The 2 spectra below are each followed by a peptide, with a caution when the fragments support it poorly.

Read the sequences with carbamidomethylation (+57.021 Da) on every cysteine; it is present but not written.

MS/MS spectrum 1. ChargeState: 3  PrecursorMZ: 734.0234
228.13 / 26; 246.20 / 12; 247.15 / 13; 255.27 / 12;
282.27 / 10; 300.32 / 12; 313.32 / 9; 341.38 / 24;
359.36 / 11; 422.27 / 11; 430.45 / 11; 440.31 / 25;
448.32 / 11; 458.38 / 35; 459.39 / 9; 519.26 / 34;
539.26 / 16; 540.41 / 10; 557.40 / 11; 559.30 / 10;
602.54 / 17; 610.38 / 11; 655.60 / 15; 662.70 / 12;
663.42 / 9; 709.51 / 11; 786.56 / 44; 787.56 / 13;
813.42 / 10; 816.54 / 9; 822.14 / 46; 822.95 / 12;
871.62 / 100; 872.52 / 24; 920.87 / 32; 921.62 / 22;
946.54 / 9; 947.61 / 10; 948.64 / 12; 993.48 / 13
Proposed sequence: SASLVVADFGCGDCKIASSVR picked at isotope +1
Confidence: 99%
Other contenders: none in contention
Ion assignments: 871.62 [y16++], 822.14 [y15++], 786.56 [y14++], 458.38 [b5], 519.26 [y5], 920.87 [y17++], 228.13 [b3-H2O], 440.31 [b5-H2O], 655.60 [y12++], 246.20 [b3], 610.38 [b7-H2O], 557.40 [b6], 448.32 [y4], 359.36 [b4], 947.61 [b10], 459.39 [b5 isotope]

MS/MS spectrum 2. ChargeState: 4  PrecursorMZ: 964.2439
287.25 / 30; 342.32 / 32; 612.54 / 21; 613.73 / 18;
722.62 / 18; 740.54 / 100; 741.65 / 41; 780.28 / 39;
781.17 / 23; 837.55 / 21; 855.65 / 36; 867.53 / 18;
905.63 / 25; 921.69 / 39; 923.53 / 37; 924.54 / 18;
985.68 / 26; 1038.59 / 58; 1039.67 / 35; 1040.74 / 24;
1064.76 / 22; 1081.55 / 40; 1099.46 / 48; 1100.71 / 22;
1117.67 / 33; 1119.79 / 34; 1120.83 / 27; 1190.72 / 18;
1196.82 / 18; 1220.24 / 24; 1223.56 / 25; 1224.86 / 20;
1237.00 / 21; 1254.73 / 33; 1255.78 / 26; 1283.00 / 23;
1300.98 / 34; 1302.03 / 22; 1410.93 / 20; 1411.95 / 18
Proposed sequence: FRPLTWQTSHPYVLADRMEDLTN(+0.98)PEDIRLNPK
Confidence: 60%
Other contenders: FRPLTWQTSHPYVLADRMEDLTNPEDIRLNPK picked at isotope +1, 25%; something unlisted, 15%
Deamidation and a 13C precursor both add about 1 Da.
Ion assignments, assuming the first: 740.54 [y6], 741.65 [y6 isotope], 1081.55 [y9], 855.65 [y7], 1300.98 [y22++], 1254.73 [b10], 1117.67 [b9], 287.25 [b2-NH3], 1255.78 [b10 isotope], 1100.71 [b18++ or b9-NH3], 1064.76 [y18++], 837.55 [y7-H2O], 1410.93 [y12], 867.53 [y22+++], 1411.95 [y12 isotope], 1196.82 [y10], 722.62 [y6-H2O]

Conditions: The origin of the sample is Gallus gallus. The study uses SILAC-based quantitative proteomics to characterise the protein composition of the mitotic chromosome scaffold in chicken cells. Heavy-labelled (Arg10/Lys8) and light samples are mixed and measured together, so each run holds several conditions. Peptides were generated by digestion with trypsin. Note that the instrument was LTQ Orbitrap Velos. Fragment m/z values are accurate only to about 0.5.